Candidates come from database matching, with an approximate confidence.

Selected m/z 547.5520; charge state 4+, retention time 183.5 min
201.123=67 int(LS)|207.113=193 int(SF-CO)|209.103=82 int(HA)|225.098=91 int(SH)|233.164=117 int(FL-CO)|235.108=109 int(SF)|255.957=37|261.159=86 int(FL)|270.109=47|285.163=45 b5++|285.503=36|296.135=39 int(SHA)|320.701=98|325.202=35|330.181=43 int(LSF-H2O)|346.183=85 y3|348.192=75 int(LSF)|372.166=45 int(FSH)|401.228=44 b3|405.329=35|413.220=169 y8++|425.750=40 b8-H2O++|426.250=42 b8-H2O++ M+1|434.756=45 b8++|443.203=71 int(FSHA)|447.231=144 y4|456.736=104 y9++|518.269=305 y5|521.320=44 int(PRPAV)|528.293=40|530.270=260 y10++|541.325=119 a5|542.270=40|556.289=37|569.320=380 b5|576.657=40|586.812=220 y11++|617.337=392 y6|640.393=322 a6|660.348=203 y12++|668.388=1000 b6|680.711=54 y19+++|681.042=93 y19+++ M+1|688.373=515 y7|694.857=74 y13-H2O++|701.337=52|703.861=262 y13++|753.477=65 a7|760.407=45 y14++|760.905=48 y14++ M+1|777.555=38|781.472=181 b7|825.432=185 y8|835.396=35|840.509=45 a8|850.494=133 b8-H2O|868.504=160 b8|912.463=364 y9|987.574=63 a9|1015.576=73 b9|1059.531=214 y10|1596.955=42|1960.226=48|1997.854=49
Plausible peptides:
  FPRPAVLSFLFSHAVATGNR - almost certain
Mods: none; Molecular formula: C102H155N29O25; Matched intensity: 91%; Cleavages seen: 15 of 19; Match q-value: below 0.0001; Species: Chlorobaculum tepidum; Measured neutral mass: 2186.179 Da; Order not fixed by the main ion series: P2-R3, P4-A5, G18-R20

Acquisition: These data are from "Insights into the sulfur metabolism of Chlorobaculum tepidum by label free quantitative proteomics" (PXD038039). Origin (species): Chlorobaculum tepidum TLS. Sample details: material: whole cell lysate; time: 40 hours post incubation. Protein cleavage by trypsin. Fragmented by HCD.